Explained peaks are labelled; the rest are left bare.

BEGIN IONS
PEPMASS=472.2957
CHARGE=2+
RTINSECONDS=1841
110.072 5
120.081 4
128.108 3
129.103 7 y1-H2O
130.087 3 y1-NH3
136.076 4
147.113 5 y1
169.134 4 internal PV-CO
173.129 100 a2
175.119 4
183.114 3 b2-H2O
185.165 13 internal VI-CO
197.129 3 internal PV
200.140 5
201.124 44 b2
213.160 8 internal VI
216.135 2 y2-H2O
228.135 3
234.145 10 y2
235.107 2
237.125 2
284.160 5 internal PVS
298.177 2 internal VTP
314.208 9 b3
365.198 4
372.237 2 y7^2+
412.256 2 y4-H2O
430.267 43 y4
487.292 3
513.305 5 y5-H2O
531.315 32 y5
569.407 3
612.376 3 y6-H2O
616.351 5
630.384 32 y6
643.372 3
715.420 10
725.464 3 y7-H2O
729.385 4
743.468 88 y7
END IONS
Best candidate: TVIVTPVSK
ID confidence: very strong, 99%
Monoisotopic mass: 942.5750 Da
Matched intensity: 87%
Protein: E3 ubiquitin-protein ligase Itchy homolog (ITCH, Q96J02)
Protein positions: 70-78
Species: Homo sapiens

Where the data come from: The sample was sourced from Homo sapiens. Which fragmentation method? HCD.